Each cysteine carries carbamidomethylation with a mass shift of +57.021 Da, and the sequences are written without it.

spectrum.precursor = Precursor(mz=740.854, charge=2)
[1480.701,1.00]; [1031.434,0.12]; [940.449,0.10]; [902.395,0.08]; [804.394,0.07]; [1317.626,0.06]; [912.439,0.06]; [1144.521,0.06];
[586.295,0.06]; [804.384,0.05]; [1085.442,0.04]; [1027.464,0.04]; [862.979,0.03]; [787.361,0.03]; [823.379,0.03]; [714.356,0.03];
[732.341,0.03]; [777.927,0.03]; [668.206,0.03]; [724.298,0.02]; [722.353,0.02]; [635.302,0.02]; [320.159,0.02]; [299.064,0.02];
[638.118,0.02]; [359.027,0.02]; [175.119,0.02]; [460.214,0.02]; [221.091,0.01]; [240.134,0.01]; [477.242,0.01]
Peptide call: YGVIEDTENRER - 0.99
Elemental formula: C61H97N19O24
Explained intensity: 70%
Cleavages seen: 6 of 11
Protein: Heat shock protein 90C (HSP90C, Q66T67)
Protein positions: 500-511
Measured neutral mass: 1479.693 Da
Order not shown by the fragments: I4-E5, T7-E11
Peak identities: 175.119: y1; 804.394: y6; 460.214: y7²⁺; 1317.626: y11; 221.091: b2; 320.159: b3; 787.361: y6-NH3; 902.395: y7-NH3; 1031.434: y8-NH3; 1144.521: y9-NH3; 732.341: parent-NH3²⁺; 1480.701: parent

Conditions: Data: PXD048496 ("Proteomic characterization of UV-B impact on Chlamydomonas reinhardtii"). Sample: Chlamydomonas reinhardtii. Experimental condition: material: cells, membrane-enriched pellet; treatment: UV-B; time: 16 h; medium: High Salt Medium. The digest was prepared with trypsin. The instrument in this experiment was Q Exactive HF.